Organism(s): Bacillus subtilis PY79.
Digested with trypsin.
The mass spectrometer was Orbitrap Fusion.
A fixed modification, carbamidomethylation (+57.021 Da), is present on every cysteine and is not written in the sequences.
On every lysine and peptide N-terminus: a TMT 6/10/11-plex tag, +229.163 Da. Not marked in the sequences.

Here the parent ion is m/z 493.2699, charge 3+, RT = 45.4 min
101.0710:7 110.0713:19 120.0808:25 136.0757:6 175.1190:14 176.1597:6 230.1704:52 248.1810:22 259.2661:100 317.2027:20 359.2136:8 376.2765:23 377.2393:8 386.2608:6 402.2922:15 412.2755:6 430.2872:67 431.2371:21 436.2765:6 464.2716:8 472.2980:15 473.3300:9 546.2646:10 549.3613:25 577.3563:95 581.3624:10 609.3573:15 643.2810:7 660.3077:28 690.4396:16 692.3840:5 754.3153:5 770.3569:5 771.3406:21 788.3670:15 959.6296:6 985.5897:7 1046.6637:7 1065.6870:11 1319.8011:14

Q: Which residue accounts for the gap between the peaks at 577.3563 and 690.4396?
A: For a gap of 113.0833, the match is leucine or isoleucine (L/I), with residue mass 113.0841.

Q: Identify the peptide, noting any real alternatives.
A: SLFIQNDQQR
Posterior probability: 0.99

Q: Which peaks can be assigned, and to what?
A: 175.1190 -> y1; 431.2371 -> y3; 546.2646 -> y4; 660.3077 -> y5; 788.3670 -> y6; 317.2027 -> b1; 430.2872 -> b2; 577.3563 -> b3; 690.4396 -> b4; 643.2810 -> y5-NH3; 770.3569 -> y6-H2O; 771.3406 -> y6-NH3; 412.2755 -> b2-H2O; 402.2922 -> a2; 549.3613 -> a3; 101.0710 -> immonium Q; 120.0808 -> immonium F; 230.1704 -> intact tag

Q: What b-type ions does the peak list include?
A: b1, b2, b3 and b4.